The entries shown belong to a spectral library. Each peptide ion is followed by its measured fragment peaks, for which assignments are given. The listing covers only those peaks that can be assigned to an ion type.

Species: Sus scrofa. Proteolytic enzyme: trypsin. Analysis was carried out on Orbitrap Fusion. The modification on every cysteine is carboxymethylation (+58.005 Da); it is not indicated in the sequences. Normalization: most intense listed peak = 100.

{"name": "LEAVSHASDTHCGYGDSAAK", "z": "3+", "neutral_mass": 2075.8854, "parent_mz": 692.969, "ms2": {"215.1390": [41, "a(2)"],"218.1503": [10, "y(2)"],"225.0981": [15, "internal-SH"],"239.1137": [12, "internal-TH"],"243.1337": [52, "b(2)"],"314.1714": [59, "b(3)"],"376.2188": [32, "y(4)"],"533.7157": [27, "y(10)(2+)"],"548.2679": [19, "y(6)"],"574.7716": [15, "b(11)(2+)"],"584.2431": [66, "y(11)(2+)"],"612.2631": [43, "y(18)(3+)"],"637.3323": [9, "b(6)"],"655.2762": [30, "b(12)(2+)"],"711.3315": [13, "y(7)"],"720.7950": [27, "y(14)(2+)"],"721.2921": [28, "y(14)(2+) iso1"],"768.3528": [47, "y(8)"],"789.3187": [44, "y(15)(2+)"],"832.8357": [100, "y(16)(2+)"],"851.3564": [20, "b(16)(2+)"],"882.3680": [29, "y(17)(2+)"],"908.8784": [9, "y(18)-H2O(2+)"],"910.4277": [49, "b(9)"],"917.8906": [91, "y(18)(2+)"],"929.3701": [82, "y(9)"],"982.4131": [20, "y(19)(2+)"],"993.4661": [12, "b(10)-H2O"],"1011.4761": [15, "b(10)"],"1369.5219": [12, "y(13)"],"1440.5652": [11, "y(14)"],"1441.5687": [12, "y(14) iso1"]}}
Estimated probability: 0.99